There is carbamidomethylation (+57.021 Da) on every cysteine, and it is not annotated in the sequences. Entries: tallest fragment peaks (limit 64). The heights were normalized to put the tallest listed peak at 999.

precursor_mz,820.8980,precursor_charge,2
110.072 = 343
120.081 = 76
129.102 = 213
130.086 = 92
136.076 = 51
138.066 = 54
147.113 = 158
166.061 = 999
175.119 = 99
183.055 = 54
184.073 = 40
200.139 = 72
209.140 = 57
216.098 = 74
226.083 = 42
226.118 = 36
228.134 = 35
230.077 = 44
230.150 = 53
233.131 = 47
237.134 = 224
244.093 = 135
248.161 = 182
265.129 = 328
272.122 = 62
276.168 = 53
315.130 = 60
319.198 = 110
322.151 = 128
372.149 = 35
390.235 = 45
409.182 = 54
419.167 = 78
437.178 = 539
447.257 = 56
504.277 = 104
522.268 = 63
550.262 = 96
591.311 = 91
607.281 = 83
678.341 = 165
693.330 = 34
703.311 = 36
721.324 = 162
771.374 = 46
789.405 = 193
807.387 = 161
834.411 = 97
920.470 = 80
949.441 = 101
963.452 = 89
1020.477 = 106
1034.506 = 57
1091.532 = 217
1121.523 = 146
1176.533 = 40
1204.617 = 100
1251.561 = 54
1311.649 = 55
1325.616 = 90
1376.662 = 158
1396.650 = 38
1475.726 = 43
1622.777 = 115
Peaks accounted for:
b(1): 166.06
b(4): 437.18
Imm-H: 110.07
b(2): 265.13
a(2): 237.13
y(12): 1091.53
y(1)-H2O: 129.10
y(2): 248.16
y(8): 678.34
b(7): 721.32
y(9): 807.39
y(1): 147.11
y(15): 1376.66
b(3): 322.15
y(3): 319.20
y(6): 504.28
y(13): 1204.62
b(8): 834.41
b(5): 550.26
y(1)-NH3: 130.09
y(7): 591.31
b(9): 963.45
b(6): 607.28
y(10): 920.47
b(4)-H2O: 419.17
internal NI-CO: 200.14
a(5): 522.27
internal VGD: 272.12
y(11): 1034.51
y(5): 447.26
b(13): 1251.56
a(1): 138.07
a(4): 409.18
y(2)-H2O: 230.15
y(4): 390.24
y(16): 1475.73
b(12)-H2O: 1176.53
b(7)-H2O: 703.31
internal NI: 228.13
a(7): 693.33
Best candidate: (fo)-HVGDLGNIESSGGAATK, probability 0.90
Modified residues: formylation on the N-terminus | Elemental formula: C67H109N21O27 | Backbone bonds with an ion: 16 of 16 | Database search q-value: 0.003

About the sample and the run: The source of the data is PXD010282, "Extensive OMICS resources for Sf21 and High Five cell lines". The study covers Spodoptera frugiperda and Trichoplusia ni. Digested with trypsin. Where isotope peaks gave a fragment's charge, it was converted to its singly charged m/z.